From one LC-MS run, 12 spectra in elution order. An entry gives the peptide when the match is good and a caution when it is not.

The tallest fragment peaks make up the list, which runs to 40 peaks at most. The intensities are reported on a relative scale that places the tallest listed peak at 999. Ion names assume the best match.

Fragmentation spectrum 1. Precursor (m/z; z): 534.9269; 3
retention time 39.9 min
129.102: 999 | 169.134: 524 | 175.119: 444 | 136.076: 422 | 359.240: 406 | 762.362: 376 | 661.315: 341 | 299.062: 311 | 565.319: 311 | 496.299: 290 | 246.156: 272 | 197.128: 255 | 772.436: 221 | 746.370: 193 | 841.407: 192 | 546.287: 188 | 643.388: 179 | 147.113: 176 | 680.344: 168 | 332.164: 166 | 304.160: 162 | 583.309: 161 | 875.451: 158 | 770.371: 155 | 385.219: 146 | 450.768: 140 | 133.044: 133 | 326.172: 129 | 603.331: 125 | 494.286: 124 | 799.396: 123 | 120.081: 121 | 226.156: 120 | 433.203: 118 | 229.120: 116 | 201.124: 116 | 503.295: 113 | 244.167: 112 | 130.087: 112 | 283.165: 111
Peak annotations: no ion series assigned
Interpretation: no reliable match

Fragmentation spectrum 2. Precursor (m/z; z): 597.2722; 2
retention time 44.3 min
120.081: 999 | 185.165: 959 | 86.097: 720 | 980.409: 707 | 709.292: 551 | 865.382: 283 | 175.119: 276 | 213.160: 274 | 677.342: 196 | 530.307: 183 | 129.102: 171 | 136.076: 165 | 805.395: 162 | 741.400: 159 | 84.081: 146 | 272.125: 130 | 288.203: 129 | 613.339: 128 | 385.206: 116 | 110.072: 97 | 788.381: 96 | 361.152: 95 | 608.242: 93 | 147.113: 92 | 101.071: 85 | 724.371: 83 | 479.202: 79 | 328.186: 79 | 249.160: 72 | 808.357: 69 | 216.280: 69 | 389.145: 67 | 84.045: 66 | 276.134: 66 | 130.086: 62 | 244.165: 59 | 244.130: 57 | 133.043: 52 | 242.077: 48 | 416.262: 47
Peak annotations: 175.119 y1 | 288.203 y2 | 416.262 y3 | 530.307 y4 | 677.342 y5 | 805.395 y6 | 242.077 b3 | 389.145 b4 | 613.339 y5-CH4SO | 741.400 y6-CH4SO | 361.152 a4 | 84.045 Q-NH3 immonium | 86.097 L/I immonium | 101.071 Q immonium | 120.081 F immonium
Interpretation: D[Dehydrated]SGFQM[Oxidation]NQLR - favoured or DS[Dehydrated]GFQM[Oxidation]NQLR - outside chance

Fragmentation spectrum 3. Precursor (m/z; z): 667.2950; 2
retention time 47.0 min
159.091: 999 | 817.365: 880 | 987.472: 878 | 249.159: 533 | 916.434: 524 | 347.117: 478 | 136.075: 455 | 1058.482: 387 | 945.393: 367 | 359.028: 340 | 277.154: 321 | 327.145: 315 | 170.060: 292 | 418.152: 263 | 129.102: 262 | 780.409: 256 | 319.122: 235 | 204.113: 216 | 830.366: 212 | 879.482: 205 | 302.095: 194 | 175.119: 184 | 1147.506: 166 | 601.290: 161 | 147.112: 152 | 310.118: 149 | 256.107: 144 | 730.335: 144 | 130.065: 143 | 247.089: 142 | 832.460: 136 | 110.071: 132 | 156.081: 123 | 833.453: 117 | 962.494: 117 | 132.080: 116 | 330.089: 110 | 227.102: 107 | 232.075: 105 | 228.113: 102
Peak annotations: 147.112 y1 | 601.290 y5 | 730.335 y6 | 817.365 y7 | 916.434 y8 | 987.472 y9 | 1147.506 y10 | 347.117 b2 | 418.152 b3 | 129.102 y1-H2O | 319.122 a2 | 232.075 C[Carbamidomethyl]A internal | 110.071 H immonium | 159.091 W immonium
Interpretation: WC[Carbamidomethyl]AVSEH[Oxidation]EATK - favoured

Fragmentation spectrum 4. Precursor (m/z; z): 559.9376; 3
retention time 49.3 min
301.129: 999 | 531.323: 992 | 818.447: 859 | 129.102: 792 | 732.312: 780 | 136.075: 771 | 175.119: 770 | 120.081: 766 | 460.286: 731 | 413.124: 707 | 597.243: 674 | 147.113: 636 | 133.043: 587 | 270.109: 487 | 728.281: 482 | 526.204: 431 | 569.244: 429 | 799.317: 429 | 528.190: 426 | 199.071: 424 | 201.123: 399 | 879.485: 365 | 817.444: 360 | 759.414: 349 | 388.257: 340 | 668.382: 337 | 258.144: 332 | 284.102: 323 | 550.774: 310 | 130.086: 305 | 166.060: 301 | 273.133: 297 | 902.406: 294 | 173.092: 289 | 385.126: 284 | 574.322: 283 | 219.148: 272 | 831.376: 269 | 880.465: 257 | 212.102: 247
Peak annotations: 175.119 y1 | 460.286 y4 | 531.323 y5 | 668.382 y6 | 879.485 y8 | 413.124 b3 | 526.204 b4 | 597.243 b5 | 728.281 b6 | 799.317 b7 | 385.126 a3 | 569.244 a5 | 133.043 C(cam) immonium
Interpretation: [Formyl]-SC[Carbamidomethyl]HLAMAPNHAVVSR - favoured or S[Formyl]C[Carbamidomethyl]HLAMAPNHAVVSR - outside chance

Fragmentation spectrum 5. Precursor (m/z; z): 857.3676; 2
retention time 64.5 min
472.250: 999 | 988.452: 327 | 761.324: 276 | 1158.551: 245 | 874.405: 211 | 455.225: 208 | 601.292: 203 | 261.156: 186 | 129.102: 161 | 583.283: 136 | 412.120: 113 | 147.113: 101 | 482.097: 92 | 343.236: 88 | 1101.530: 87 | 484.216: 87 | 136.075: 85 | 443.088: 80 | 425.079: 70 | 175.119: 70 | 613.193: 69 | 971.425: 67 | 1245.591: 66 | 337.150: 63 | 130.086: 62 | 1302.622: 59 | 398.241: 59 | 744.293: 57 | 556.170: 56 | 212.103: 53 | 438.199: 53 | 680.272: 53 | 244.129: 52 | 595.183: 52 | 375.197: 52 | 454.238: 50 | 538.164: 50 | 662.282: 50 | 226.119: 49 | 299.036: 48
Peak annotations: 147.113 y1 | 261.156 y2 | 375.197 y3 | 472.250 y4 | 601.292 y5 | 761.324 y6 | 874.405 y7 | 988.452 y8 | 1101.530 y9 | 1158.551 y10 | 1245.591 y11 | 1302.622 y12 | 412.120 b3 | 556.170 b5 | 613.193 b6 | 129.102 y1-H2O | 130.086 y1-NH3 | 244.129 y2-NH3 | 454.238 y4-H2O | 455.225 y4-NH3 | 583.283 y5-H2O | 744.293 y6-NH3 | 971.425 y8-NH3 | 538.164 b5-H2O | 595.183 b6-H2O | 662.282 b7-CH4SO | 212.103 PN internal | 299.036 C[Trioxidation]M[Oxidation] internal | 398.241 GLNL internal | 443.088 C[Trioxidation]M[Oxidation]GS internal
Interpretation: LC[Trioxidation]M[Oxidation]GSGLNLC[Carbamidomethyl]EPNNK - probable

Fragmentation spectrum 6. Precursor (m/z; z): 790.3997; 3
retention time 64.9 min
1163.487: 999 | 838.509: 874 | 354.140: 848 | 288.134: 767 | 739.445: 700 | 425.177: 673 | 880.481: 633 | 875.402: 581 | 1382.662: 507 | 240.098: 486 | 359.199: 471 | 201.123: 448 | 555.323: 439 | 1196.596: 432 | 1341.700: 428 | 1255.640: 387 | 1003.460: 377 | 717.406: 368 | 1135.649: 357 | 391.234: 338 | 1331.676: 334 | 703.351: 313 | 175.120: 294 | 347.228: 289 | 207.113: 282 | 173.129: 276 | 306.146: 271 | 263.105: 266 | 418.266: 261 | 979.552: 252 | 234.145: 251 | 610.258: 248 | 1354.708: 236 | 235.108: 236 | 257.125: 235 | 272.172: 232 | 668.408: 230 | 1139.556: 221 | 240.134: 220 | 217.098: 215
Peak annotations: 234.145 y2 | 347.228 y3 | 418.266 y4 | 555.323 y5 | 668.408 y6 | 739.445 y7 | 838.509 y8 | 1135.649 y11 | 257.125 b2 | 201.123 y4-NH3²⁺ | 240.098 b2-NH3 | 354.140 b3-NH3 | 425.177 b4-NH3 | 610.258 b6-NH3 | 1003.460 b20-NH3²⁺ | 207.113 FS-CO internal | 217.098 FS-H2O internal | 235.108 FS internal
Interpretation: QQNAQGGFSSTQD[Dehydrated]TVVALHALSK - outside chance or QQNAQGGFSSTQDT[Dehydrated]VVALHALSK - outside chance

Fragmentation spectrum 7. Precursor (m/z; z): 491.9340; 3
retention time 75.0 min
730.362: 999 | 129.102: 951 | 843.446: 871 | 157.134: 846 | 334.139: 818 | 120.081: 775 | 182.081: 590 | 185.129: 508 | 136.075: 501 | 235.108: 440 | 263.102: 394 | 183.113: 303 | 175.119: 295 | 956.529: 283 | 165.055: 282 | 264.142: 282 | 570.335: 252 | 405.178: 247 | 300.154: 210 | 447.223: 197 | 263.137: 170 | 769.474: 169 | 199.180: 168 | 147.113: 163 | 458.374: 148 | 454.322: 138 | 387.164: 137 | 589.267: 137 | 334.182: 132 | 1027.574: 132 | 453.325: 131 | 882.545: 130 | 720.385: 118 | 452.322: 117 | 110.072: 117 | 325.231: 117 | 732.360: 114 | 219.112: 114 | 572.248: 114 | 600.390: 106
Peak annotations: 175.119 y1 | 570.335 y5 | 730.362 y6 | 843.446 y7 | 956.529 y8 | 1027.574 y9 | 185.129 b2 | 300.154 b3 | 447.223 b4 | 157.134 a2 | 219.112 FA internal | 235.108 DF-CO internal | 263.102 DF internal | 334.139 ADF internal | 405.178 ADFA internal | 120.081 F immonium
Interpretation: LADFALLC[Carbamidomethyl]LD[Dehydrated]GKR - probable

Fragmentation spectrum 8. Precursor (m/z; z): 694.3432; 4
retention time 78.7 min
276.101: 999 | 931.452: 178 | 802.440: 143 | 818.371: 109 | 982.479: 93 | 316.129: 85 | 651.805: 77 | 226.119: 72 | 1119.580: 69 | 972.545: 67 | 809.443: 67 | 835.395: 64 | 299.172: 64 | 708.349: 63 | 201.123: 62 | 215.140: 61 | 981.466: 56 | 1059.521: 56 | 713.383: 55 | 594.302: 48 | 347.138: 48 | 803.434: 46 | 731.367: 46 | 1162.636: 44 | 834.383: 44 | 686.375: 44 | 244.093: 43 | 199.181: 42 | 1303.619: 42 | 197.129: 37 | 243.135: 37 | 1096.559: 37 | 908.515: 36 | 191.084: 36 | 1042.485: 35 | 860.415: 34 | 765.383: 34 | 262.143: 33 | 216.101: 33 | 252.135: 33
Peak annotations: 262.143 y2 | 860.415 y7 | 1059.521 y9 | 594.302 y10²⁺ | 651.805 y11²⁺ | 708.349 y12²⁺ | 276.101 b3 | 818.371 b8 | 931.452 b9 | 713.383 y6-H2O | 1042.485 y9-NH3 | 191.084 a2 | 215.140 EL-CO internal | 243.135 EL internal | 244.093 N[Deamidated]Q internal | 316.129 WE internal
Interpretation: SMGGKEDLIWELLN[Deamidated]QAQEHFGKDK - favoured or SMGGKEDLIWELLNQ[Deamidated]AQEHFGKDK - outside chance

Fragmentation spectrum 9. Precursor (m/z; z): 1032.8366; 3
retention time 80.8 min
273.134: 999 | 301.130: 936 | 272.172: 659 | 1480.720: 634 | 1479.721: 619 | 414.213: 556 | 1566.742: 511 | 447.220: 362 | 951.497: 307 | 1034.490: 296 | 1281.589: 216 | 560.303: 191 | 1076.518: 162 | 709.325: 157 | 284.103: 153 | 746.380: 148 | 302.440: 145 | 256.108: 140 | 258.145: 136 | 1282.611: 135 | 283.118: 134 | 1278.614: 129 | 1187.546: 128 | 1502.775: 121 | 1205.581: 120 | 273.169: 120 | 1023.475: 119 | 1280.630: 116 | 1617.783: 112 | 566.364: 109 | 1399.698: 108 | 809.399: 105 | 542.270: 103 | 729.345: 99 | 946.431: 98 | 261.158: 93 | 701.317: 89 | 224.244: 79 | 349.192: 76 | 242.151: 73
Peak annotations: 447.220 y4 | 560.303 y5 | 746.380 y6 | 1281.589 y11 | 1479.721 y13 | 1566.742 y14 | 301.130 b2 | 414.213 b3 | 542.270 b4 | 1076.518 b8 | 709.325 b11²⁺ | 1617.783 b13 | 809.399 b13²⁺ | 258.145 y2-H2O | 729.345 y6-NH3 | 283.118 b2-H2O | 284.103 b2-NH3 | 1205.581 b9-H2O | 273.134 a2 | 242.151 IQ internal | 1480.720 y13+i
Interpretation: NWIQYK[Carbamidomethyl]EGFGHLSPTGTTEFWLGNEK - outside chance or NWIQYKE[Carbamidomethyl]GFGHLSPTGTTEFWLGNEK - outside chance

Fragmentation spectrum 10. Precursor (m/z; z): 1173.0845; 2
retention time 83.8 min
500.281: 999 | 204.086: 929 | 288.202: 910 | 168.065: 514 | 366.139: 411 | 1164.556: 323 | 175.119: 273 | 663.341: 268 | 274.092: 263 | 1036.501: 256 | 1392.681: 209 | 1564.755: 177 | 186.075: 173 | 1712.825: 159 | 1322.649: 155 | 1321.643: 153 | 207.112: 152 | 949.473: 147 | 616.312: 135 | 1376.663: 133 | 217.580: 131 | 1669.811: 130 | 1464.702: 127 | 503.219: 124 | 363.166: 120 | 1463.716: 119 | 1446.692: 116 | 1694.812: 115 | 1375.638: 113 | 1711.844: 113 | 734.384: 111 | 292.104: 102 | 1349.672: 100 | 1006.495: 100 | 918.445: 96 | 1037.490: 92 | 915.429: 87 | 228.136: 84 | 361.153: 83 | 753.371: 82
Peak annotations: 175.119 y1 | 288.202 y2 | 500.281 y4 | 663.341 y5 | 734.384 y6 | 949.473 y8 | 1036.501 y9 | 1164.556 y10 | 1321.643 y11 | 1392.681 y12 | 1463.716 y13 | 1564.755 y14 | 1711.844 y15 | 363.166 b3 | 1375.638 y12-NH3 | 1446.692 y13-NH3 | 1694.812 y15-NH3 | 503.219 b5-H2O | 616.312 b6-H2O | 1006.495 b10-H2O | 207.112 a2 | 1322.649 y11+i
Interpretation: SFQTGLFTAAR[Deamidated]QSTNAYPDLR - probable

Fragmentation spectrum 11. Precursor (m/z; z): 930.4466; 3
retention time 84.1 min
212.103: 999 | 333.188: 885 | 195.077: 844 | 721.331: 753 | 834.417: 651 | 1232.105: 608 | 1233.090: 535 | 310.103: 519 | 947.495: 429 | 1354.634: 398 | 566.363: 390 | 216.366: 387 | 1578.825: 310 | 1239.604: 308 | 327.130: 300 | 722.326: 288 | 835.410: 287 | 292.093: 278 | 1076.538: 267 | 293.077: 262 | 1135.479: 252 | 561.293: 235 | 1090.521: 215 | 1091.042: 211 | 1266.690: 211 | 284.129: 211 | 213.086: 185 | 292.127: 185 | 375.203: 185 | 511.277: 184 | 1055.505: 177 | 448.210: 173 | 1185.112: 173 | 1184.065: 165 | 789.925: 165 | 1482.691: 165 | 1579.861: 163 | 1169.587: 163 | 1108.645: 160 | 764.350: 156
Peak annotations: 333.188 y3 | 448.210 y4 | 561.293 y5 | 721.331 y6 | 834.417 y7 | 947.495 y8 | 1076.538 y9 | 1239.604 y10 | 1354.634 y11 | 1090.521 y18²⁺ | 1232.105 y20²⁺ | 212.103 b2 | 327.130 b3 | 195.077 b2-NH3 | 310.103 b3-NH3 | 213.086 PD internal
Interpretation: NPDPWAKNLNEK[Formyl]DYELLC[Carbamidomethyl]LDGTR - uncertain or NPDPWAK[Formyl]NLNEKDYELLC[Carbamidomethyl]LDGTR - uncertain

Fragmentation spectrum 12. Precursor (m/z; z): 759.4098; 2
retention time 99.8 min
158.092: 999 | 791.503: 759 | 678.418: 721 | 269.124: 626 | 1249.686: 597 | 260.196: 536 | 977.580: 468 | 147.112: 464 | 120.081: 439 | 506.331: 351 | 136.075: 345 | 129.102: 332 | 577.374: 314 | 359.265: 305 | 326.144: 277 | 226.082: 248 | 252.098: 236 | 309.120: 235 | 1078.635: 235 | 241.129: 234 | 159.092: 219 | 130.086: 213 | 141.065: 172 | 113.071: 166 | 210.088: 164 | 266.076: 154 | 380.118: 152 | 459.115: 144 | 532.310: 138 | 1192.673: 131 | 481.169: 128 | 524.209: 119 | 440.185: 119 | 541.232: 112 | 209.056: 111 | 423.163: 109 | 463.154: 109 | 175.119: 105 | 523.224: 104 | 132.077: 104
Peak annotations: 147.112 y1 | 260.196 y2 | 359.265 y3 | 506.331 y4 | 577.374 y5 | 678.418 y6 | 791.503 y7 | 977.580 y8 | 1078.635 y9 | 1192.673 y10 | 1249.686 y11 | 141.065 b1 | 269.124 b2 | 326.144 b3 | 440.185 b4 | 541.232 b5 | 129.102 y1-H2O | 130.086 y1-NH3 | 252.098 b2-NH3 | 309.120 b3-NH3 | 423.163 b4-NH3 | 523.224 b5-H2O | 524.209 b5-NH3 | 113.071 a1 | 241.129 a2 | 120.081 F immonium | 159.092 W immonium
Interpretation: [Delta:H(2)C(2)]-NQGNTWLTAFVLK - uncertain

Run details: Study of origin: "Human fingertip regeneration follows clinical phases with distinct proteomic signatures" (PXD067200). Species of origin: Homo sapiens. Human fingertip amputations were treated with a silicone finger cap with a reservoir from which wound fluid was collected at regular intervals during regeneration. Wound fluid proteomes were profiled by gel-based LC-MS/MS to characterize four clinically defined regeneration phases (coagulation, hypergranulation, proliferation, epithelialization). Each wound fluid sample was separated on a gel and cut into several regions that were measured separately. The proteins were cleaved with trypsin. Measured on Q Exactive HF.